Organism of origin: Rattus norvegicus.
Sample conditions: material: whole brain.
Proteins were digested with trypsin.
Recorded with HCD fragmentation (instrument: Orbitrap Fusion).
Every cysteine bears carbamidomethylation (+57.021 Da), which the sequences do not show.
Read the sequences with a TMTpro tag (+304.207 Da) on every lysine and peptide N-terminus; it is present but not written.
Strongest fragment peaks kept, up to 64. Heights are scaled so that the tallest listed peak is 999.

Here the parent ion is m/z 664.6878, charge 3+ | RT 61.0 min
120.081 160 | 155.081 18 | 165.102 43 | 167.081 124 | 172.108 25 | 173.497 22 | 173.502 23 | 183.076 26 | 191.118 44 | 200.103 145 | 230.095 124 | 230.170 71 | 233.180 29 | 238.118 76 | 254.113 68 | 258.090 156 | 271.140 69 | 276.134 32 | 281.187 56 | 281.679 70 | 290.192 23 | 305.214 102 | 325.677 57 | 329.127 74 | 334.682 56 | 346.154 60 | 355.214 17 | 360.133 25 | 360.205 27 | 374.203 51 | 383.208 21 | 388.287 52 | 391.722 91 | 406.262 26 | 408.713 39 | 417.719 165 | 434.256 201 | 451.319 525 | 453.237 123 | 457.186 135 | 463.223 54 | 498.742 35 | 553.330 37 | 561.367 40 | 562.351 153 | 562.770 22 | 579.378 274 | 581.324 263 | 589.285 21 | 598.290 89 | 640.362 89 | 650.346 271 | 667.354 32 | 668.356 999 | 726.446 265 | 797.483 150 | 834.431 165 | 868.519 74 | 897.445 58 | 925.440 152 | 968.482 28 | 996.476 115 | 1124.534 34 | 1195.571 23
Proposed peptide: EFSPCAQAAFQK (0.99)
PTMs: only the fixed ones | Formula: C77[13C]14H140N18[15N]4O25S | Theoretical neutral mass: 1991.0432 Da | Intensity explained: 74% | Bond coverage: 10 of 11 | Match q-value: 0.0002 | Precursor neutral mass: 1991.042 Da
Fragment ions:
  120.081 Imm-F
  172.108 internal AQ-CO
  200.103 internal AQ
  230.095 internal PC-CO
  258.090 internal PC
  271.140 internal AQA
  276.134 internal FQ
  281.679 y2-NH3^2
  290.192 y2^2
  305.214 whole tag
  329.127 internal PCA
  355.214 y3-NH3^2
  360.133 internal CAQ
  406.262 a1
  434.256 b1
  451.319 y1
  457.186 internal PCAQ
  553.330 a2
  561.367 y2-H2O
  562.351 y2-NH3
  579.378 y2
  581.324 b2
  640.362 a3
  650.346 b3-H2O
  668.356 b3
  726.446 y3
  797.483 y4
  868.519 y5
  897.445 a5
  925.440 b5
  968.482 a6
  996.476 b6
  1124.534 b7
  1195.571 b8